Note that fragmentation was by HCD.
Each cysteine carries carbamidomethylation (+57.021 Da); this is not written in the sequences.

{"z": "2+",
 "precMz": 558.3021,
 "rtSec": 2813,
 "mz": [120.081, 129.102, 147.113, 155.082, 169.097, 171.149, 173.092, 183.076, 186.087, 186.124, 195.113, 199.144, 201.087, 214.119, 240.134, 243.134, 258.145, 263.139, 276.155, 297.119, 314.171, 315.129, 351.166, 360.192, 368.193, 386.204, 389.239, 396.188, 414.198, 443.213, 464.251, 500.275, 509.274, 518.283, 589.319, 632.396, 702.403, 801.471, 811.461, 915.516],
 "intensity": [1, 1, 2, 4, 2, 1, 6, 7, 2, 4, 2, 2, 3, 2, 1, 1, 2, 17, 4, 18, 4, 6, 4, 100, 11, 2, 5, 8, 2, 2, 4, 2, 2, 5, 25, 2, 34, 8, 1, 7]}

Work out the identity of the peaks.
147.113 y1
276.155 y2
389.239 y3
518.283 y4
589.319 y5
702.403 y6
801.471 y7
915.516 y8
201.087 b2
315.129 b3
414.198 b4
129.102 y1-H2O
258.145 y2-H2O
500.275 y4-H2O
183.076 b2-H2O
297.119 b3-H2O
396.188 b4-H2O
509.274 b5-H2O
173.092 a2
386.204 a4
186.087 AN internal
186.124 NV-CO internal
214.119 NV internal
243.134 EL internal
314.171 LAE internal
443.213 AELE internal

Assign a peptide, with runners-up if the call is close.
EANVLAELEK (prob. 99%)

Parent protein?
Ras-related protein Rab-34 (RAB34, Q9BZG1), residues 218 to 227.

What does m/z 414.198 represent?
Identity of m/z 414.198: b4 - the first 4 residues (EANV), charge 1+.

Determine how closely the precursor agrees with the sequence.
The expected m/z is 558.3008, making the error +2.4 ppm.

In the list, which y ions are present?
y1, y2, y3, y4, y5, y6, y7 and y8.